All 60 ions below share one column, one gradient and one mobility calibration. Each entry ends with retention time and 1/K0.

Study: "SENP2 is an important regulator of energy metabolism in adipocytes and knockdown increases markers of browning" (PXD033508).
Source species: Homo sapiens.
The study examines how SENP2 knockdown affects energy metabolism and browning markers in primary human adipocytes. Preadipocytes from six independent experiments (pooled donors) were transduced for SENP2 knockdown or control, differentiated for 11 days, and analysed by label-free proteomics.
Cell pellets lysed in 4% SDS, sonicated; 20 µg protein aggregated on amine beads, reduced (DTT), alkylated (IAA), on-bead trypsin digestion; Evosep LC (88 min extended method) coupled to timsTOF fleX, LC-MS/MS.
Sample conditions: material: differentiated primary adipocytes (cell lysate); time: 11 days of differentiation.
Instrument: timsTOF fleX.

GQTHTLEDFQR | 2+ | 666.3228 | 11.1 min | 0.933
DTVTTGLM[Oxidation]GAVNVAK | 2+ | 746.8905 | 29.1 min | 1.074
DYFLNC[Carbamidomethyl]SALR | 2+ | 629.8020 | 41.5 min | 0.908
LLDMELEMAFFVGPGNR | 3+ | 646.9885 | 80.0 min | 0.896
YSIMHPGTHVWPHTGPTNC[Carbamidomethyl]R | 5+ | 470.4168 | 20.4 min | 0.815
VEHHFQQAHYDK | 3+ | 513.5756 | 4.6 min | 0.764
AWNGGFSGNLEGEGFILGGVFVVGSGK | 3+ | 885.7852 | 79.7 min | 1.120
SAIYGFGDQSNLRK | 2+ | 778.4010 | 22.7 min | 1.036
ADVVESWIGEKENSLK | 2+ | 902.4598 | 43.2 min | 1.126
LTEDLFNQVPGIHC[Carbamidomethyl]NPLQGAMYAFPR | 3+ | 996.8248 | 73.8 min | 1.032
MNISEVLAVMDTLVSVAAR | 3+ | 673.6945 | 81.8 min | 0.952
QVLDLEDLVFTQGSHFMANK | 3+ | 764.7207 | 77.2 min | 1.008
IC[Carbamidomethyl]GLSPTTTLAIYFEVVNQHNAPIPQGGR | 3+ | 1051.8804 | 78.9 min | 1.073
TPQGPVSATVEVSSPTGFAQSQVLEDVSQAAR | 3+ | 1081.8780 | 61.2 min | 1.112
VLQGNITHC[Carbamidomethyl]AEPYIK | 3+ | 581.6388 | 23.7 min | 0.846
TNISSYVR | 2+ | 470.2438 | 15.8 min | 0.790
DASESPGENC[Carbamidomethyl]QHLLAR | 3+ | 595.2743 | 11.7 min | 0.804
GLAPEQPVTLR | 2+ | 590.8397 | 22.8 min | 0.875
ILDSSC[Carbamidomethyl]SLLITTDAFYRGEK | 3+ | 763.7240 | 54.0 min | 0.926
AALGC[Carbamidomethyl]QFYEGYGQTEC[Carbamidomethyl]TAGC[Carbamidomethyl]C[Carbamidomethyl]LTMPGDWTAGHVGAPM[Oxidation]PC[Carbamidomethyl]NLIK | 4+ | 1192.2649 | 60.9 min | 1.244
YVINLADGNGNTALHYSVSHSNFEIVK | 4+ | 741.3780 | 47.0 min | 0.980
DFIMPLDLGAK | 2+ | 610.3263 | 61.8 min | 0.885
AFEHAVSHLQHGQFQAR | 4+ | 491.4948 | 12.1 min | 0.814
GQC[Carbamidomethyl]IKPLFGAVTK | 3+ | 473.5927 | 27.9 min | 0.742
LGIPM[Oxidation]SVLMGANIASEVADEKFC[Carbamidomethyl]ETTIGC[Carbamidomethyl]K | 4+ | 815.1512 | 78.3 min | 0.993
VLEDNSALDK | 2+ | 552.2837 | 7.2 min | 0.859
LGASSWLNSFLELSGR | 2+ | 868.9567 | 80.0 min | 1.065
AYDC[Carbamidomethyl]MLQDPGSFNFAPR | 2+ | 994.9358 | 52.0 min | 1.122
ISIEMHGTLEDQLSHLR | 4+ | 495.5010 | 46.0 min | 0.798
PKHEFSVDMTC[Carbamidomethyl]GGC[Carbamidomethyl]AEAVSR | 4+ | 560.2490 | 18.9 min | 0.792
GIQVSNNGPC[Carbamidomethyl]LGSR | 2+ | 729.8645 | 16.9 min | 0.951
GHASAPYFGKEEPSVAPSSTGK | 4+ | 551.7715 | 13.5 min | 0.848
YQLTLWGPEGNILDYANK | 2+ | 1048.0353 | 73.7 min | 1.150
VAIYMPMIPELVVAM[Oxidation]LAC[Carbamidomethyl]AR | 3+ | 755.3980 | 80.8 min | 1.004
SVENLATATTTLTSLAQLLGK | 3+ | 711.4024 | 80.2 min | 0.958
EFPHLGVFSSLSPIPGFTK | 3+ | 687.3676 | 73.3 min | 0.849
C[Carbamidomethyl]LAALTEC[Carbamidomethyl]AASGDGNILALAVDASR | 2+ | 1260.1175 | 77.2 min | 1.303
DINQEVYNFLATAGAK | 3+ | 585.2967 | 79.0 min | 0.832
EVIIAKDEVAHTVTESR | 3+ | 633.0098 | 18.3 min | 0.883
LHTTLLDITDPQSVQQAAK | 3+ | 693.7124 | 39.5 min | 0.873
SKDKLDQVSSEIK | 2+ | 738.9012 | 9.1 min | 0.956
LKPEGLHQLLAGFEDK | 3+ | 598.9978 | 49.4 min | 0.807
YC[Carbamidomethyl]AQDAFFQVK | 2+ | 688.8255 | 39.3 min | 0.954
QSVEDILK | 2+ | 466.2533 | 27.4 min | 0.803
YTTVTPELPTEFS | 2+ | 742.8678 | 51.3 min | 0.959
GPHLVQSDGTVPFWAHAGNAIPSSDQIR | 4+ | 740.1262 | 45.3 min | 0.992
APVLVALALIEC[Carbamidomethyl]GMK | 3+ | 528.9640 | 80.4 min | 0.842
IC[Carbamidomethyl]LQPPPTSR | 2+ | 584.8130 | 17.2 min | 0.865
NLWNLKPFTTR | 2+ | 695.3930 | 49.4 min | 0.968
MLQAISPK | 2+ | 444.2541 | 16.1 min | 0.787
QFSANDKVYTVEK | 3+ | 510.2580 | 12.5 min | 0.799
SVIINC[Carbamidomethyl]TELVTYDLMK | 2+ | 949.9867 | 66.0 min | 1.116
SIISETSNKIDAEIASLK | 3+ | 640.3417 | 66.4 min | 0.875
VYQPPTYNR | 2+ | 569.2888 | 9.4 min | 0.856
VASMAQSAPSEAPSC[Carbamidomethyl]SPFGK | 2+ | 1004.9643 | 24.7 min | 1.140
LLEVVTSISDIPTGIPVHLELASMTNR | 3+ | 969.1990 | 78.4 min | 1.037
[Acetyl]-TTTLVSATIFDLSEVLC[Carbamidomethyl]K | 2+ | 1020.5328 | 82.4 min | 1.279
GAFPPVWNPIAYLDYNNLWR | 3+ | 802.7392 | 80.6 min | 0.940
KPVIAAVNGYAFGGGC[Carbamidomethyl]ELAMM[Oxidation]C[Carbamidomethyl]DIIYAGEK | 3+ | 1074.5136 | 72.0 min | 1.047
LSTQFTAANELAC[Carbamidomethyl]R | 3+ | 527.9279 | 31.6 min | 0.806